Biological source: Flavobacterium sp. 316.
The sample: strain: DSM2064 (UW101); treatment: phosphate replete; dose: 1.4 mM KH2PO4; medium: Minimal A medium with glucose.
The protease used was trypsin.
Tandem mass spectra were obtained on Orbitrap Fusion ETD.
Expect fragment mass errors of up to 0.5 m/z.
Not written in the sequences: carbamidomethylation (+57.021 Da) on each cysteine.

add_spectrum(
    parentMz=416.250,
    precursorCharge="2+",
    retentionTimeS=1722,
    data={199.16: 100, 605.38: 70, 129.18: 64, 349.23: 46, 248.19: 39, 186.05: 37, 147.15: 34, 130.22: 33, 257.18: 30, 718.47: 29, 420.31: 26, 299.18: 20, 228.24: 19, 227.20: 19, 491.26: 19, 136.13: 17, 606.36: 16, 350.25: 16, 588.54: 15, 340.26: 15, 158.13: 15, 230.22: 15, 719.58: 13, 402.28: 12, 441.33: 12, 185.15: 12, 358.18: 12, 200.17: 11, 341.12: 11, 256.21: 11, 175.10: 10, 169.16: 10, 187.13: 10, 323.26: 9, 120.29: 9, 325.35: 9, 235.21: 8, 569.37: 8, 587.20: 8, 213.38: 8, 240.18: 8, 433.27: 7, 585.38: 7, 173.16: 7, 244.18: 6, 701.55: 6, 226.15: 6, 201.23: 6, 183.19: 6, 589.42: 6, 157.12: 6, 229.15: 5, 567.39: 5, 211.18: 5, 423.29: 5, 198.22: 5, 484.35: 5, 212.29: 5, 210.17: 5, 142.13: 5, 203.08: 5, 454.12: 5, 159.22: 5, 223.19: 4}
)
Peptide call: ILNAATTK
Match confidence: 99%
Next best: -
Modifications: none | Chemical formula: C36H66N10O12 | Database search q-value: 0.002 | Precursor neutral mass: 830.485 Da | Stretches of unproven order: none
What each peak is:
129.18,y1-H2O+
147.15,y1+
199.16,a2+
227.20,b2+
230.22,y2-H2O+
248.19,y2+
323.26,b3-H2O+
349.23,y3+
350.25,y3+ iso1
402.28,y4-H2O+
420.31,y4+
491.26,y5+
567.39,b6-NH3+
605.38,y6+
606.36,y6+ iso1
718.47,y7+
719.58,y7+ iso1